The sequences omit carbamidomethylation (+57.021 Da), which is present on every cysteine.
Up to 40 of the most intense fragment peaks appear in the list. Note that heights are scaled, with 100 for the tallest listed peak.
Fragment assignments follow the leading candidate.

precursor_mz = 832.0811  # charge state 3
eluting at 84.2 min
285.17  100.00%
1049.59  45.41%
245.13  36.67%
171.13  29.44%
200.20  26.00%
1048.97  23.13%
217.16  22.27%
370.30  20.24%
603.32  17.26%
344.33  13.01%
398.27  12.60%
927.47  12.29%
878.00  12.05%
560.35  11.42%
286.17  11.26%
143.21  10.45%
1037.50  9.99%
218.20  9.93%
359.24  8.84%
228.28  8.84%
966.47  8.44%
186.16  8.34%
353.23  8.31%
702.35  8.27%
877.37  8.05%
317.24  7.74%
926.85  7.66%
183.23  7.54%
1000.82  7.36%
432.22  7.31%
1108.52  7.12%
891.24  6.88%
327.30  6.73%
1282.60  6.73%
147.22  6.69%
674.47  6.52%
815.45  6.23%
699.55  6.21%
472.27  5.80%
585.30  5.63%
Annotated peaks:
| m/z | ion |
|---|---|
| 147.22 | y1 +K |
| 218.20 | y2 +A |
| 317.24 | y3 +V |
| 432.22 | y4 +D |
| 560.35 | y5 +K |
| 966.47 | y8 +CMD |
| 1037.50 | y9 +A |
| 1108.52 | y10 +A |
| 1282.60 | y12 +SS |
| 877.37 | y17 2+ |
| 585.30 | y17 3+ |
| 926.85 | y18 2+ +V |
| 1000.82 | y19 2+ +F |
| 1048.97 | y20 2+ +P |
| 171.13 | b2 +VA |
| 285.17 | b3 +N |
| 398.27 | b4 +L |
| 200.20 | y2-H2O |
| 370.30 | a4 |
| 143.21 | a2 or b3 2+ |
Best hit: VANLPFVGSDVLSSAACMDKDVAK 99%
Monoisotopic mass: 2493.2243 Da; Precursor error: -1.2 ppm; Share of listed intensity explained: 56%; Bonds covered: 15 of 23; Stretches of unproven order: V1-A2, G8-L12, C17-D19

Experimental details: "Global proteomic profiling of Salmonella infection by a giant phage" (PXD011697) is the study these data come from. The sample was prepared from Salmonella phage SPN3US. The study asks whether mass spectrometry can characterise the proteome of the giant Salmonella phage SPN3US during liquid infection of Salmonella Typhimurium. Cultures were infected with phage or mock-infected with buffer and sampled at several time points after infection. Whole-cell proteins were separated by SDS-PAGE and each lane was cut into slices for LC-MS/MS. Sample details: material: cells; medium: M9CA medium with glucose. Digested with trypsin. Instrument: Orbitrap Fusion Lumos. MS2 resolution: low (0.5 m/z tolerance).